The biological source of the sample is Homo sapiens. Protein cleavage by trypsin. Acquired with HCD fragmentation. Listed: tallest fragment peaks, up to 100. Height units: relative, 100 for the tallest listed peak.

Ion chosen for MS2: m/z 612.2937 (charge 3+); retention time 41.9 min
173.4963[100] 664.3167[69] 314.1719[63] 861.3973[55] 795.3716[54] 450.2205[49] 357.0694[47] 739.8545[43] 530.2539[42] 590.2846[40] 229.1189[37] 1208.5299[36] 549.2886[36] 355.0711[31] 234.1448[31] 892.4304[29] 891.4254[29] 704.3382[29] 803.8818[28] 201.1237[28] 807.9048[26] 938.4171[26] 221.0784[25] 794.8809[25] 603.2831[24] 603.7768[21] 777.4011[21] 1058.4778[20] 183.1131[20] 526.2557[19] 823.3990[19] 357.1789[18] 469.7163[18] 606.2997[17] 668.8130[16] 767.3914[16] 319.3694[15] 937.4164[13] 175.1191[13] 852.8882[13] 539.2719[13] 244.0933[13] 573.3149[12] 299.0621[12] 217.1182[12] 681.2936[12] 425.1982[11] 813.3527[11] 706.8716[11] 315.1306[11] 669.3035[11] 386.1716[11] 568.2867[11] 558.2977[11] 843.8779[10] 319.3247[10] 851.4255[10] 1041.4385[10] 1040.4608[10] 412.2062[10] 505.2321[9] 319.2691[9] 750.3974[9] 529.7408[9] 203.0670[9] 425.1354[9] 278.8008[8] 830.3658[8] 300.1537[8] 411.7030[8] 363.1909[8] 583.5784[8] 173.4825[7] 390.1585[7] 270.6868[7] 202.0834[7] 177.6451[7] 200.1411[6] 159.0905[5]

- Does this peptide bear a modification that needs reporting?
  No modification to report.

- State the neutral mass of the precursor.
  1833.859 Da = 3 × (m/z − 1.00728).

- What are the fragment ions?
  * 234.1448 = y2
* 363.1909 = y3
* 450.2205 = y4
* 549.2886 = y5
* 664.3167 = y6
* 777.4011 = y7
* 892.4304 = y8
* 1208.5299 = y11
* 668.8130 = y12++
* 704.3382 = y13++
* 739.8545 = y14++
* 803.8818 = y15++
* 861.3973 = y16++
* 229.1189 = b2
* 357.1789 = b3
* 1058.4778 = b10
* 529.7408 = b10++
* 217.1182 = y2-NH3
* 794.8809 = y15-H2O++
* 795.3716 = y15-NH3++
* 852.8882 = y16-NH3++
* 1040.4608 = b10-H2O
* 1041.4385 = b10-NH3
* 201.1237 = a2
* 606.2997 = parent-H2O+++
* 200.1411 = AK internal
* 202.0834 = SN internal
* 244.0933 = DQ internal
* 315.1306 = DQA internal

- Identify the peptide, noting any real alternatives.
  - LDQAAKSNDDLDVSESK - 99%